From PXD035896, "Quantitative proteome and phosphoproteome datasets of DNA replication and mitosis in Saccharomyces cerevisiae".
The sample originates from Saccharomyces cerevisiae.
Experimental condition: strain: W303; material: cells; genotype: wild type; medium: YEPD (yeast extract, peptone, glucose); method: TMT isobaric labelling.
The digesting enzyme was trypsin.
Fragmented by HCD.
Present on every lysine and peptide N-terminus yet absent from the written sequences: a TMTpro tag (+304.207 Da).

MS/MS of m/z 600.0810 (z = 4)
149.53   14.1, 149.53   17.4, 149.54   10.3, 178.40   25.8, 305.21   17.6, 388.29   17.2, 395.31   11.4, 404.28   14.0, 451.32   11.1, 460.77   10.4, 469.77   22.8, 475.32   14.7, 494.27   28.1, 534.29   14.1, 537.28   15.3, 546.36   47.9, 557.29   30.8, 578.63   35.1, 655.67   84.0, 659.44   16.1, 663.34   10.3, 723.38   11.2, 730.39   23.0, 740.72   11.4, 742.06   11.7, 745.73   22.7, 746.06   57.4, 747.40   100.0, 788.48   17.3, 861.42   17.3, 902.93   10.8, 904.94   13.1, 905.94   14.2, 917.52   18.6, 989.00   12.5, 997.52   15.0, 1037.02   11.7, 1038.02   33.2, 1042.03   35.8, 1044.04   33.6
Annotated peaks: 305.21 [cleaved tag], 404.28 [b(1)], 451.32 [y(1)], 460.77 [y(4)-H2O^2], 469.77 [y(4)^2], 475.32 [b(2)], 494.27 [y(8)^3], 534.29 [y(5)^2], 537.28 [y(9)^3], 546.36 [b(3)], 659.44 [b(4)], 730.39 [b(10)^2], 788.48 [b(5)], 861.42 [y(10)-NH3^2], 917.52 [b(6)], 989.00 [y(13)-NH3^2], 997.52 [y(13)^2]
Best candidate: VAALEEQREEW[+15.9949]ERK (more likely than not, 70%) or another sequence or form (less likely, 30%)
Measured neutral mass: 2396.295 Da